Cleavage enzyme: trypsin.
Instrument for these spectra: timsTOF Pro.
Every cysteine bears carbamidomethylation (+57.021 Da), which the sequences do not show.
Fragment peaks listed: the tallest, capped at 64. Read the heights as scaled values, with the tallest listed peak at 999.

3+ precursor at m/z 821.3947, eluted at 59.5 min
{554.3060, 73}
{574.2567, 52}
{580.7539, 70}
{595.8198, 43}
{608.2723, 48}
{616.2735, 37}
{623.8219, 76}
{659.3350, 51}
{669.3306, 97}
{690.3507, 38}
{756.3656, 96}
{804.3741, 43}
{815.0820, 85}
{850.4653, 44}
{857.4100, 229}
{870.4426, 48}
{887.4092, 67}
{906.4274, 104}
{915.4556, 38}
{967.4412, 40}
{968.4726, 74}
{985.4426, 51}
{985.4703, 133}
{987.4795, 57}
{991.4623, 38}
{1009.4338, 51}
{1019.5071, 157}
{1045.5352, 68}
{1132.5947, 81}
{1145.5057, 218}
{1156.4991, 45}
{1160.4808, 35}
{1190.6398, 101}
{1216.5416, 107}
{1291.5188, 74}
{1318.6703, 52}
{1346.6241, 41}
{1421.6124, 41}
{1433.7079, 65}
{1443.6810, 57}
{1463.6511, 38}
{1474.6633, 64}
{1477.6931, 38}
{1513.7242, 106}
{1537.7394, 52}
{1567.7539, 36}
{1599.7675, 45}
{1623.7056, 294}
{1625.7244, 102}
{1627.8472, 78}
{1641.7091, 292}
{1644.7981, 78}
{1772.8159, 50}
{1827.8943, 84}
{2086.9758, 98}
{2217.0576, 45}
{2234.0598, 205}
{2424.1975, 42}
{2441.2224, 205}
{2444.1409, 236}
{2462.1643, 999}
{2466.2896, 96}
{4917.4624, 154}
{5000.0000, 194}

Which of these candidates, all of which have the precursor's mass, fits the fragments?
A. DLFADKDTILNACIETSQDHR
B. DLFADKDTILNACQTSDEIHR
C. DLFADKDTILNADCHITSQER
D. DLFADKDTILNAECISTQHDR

B. The b and y ions that match come to 14 for A, 18 for B, 13 for C and 12 for D.

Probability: 0.99
Annotation:
- y4, 554.3060
- b11 2+, 623.8219
- b12 2+, 659.3350
- y5, 669.3306
- b6, 690.3507
- y6, 756.3656
- y7, 857.4100
- b8, 906.4274
- y8-H2O, 967.4412
- y8, 985.4703
- b9, 1019.5071
- b10, 1132.5947
- y9, 1145.5057
- y10, 1216.5416
- y12, 1443.6810
- b13, 1477.6931
- y15, 1772.8159
- y18, 2086.9758
- y19-NH3, 2217.0576
- y19, 2234.0598
- parent, 2462.1643